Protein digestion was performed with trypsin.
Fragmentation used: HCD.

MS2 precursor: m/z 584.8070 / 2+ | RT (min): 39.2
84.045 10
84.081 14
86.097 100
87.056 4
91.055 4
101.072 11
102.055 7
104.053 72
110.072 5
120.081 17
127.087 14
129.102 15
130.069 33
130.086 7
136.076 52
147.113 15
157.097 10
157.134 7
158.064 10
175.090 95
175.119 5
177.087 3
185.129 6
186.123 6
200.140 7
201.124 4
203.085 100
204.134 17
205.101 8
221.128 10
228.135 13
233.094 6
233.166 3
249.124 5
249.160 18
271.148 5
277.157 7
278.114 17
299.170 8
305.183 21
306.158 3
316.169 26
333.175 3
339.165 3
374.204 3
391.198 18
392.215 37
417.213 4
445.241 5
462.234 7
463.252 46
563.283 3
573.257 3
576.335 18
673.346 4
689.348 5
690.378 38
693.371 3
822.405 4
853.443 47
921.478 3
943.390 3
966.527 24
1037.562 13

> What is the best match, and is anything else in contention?
MALYNIASTGK - 99%

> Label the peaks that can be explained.
imm. K-NH3	84.081
imm. L/I	86.097
imm. N	87.056
imm. M	104.053
y1-H2O	129.102
y1-NH3	130.086
imm. Y	136.076
y1	147.113
int AL-CO	157.134
a2	175.090
int AL	185.129
y2-H2O	186.123
int NI-CO	200.140
b2	203.085
y2	204.134
int NI	228.135
int LY-CO	249.160
int LY	277.157
int YN	278.114
int NIA	299.170
y3	305.183
b3	316.169
y4-H2O	374.204
int LYN	391.198
y4	392.215
y5-H2O	445.241
int ALYN	462.234
y5	463.252
y6	576.335
y7-NH3	673.346
y7	690.378
y8	853.443
y9	966.527
y10	1037.562

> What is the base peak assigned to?
m/z 203.085 is labelled b2, which refers to the first 2 residues (MA), charge 1+.

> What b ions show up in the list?
b2 and b3.

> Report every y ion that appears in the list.
y1, y2, y3, y4, y5, y6, y7, y8, y9 and y10.